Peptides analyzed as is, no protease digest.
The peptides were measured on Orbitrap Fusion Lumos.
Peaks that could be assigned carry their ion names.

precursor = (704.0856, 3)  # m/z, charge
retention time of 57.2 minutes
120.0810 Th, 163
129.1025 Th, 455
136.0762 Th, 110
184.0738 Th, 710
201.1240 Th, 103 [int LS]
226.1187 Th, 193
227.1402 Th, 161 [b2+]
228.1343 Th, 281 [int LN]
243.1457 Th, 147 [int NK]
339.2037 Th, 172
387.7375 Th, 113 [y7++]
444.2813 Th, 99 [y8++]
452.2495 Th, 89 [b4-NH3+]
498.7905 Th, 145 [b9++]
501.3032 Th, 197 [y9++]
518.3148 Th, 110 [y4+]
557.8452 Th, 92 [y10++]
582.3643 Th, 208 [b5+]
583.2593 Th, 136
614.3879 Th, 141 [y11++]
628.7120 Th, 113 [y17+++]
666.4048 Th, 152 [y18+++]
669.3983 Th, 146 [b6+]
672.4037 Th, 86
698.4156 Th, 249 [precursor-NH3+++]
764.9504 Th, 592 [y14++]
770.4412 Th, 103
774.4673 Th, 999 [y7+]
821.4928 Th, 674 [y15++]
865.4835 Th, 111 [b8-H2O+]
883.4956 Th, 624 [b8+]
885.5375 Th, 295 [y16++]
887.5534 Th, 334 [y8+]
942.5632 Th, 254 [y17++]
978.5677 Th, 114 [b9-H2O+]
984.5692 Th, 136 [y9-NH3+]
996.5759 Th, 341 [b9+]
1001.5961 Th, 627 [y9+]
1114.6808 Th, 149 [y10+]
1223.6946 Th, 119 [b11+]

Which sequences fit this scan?
(ac)-ALNKLSVDLLNLAGKRVLM (confidence 0.99)